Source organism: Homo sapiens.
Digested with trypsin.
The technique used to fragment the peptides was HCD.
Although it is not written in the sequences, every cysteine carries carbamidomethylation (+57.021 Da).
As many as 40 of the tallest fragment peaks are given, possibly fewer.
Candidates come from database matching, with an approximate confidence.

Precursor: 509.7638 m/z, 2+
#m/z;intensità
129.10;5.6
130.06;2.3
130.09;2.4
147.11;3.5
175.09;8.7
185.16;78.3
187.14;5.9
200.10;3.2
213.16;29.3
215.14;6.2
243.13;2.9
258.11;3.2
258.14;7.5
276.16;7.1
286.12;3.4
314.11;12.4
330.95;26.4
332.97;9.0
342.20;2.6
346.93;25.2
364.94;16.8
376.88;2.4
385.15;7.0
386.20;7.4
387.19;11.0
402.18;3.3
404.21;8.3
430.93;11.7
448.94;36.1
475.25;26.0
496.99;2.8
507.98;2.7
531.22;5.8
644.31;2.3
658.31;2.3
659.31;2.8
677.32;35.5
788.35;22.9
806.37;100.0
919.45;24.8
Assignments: y1 (147.11) | y2 (276.16) | y3 (404.21) | y5 (677.32) | y6 (806.37) | y7 (919.45) | b2 (213.16) | b3 (342.20) | y1-H2O (129.10) | y1-NH3 (130.09) | y2-H2O (258.14) | y3-H2O (386.20) | y3-NH3 (387.19) | y6-H2O (788.35) | a2 (185.16) | LE-CO internal (215.14) | LE internal (243.13) | QQ(deam) internal (258.11) | ECLQ internal (531.22)
Leading candidate: VLECLQQ(deam)K (very strong, 99%)
Modifications: deamidation on Q7
Calculated monoisotopic mass: 1017.5165 Da
Intensity explained: 63%
Source protein: Regulator of telomere elongation helicase 1 (RTEL1, Q9NZ71)
Protein positions: 28-35
Precursor neutral mass: 1017.513 Da
Order not fixed by the main ion series: C4-L5